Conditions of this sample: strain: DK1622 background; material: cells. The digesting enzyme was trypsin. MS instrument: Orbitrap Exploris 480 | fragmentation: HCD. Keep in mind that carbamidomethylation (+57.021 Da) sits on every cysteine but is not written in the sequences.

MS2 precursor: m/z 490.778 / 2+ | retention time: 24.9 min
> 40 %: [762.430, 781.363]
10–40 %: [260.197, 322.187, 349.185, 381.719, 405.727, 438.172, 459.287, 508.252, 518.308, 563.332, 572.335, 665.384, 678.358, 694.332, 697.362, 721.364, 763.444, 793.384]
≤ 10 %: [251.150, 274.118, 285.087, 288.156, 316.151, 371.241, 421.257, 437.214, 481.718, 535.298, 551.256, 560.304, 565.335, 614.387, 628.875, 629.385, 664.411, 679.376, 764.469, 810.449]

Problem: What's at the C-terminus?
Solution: Lysine (K).

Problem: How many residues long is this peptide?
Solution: It contains 9 residues.

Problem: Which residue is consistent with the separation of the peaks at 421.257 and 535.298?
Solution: The gap equals 114.041 and corresponds to asparagine (N), which has a residue mass of 114.043.

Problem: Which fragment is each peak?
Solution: [(260.197, "y2"), (721.364, "b7"), (697.362, "y6"), (438.172, "int. HNAD"), (405.727, "y7²⁺"), (349.185, "y6²⁺"), (560.304, "y5"), (810.449, "y7"), (421.257, "b4"), (535.298, "b5")]

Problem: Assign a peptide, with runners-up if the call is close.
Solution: GLLHNADLK, very strong

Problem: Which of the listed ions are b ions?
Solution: b4, b5 and b7.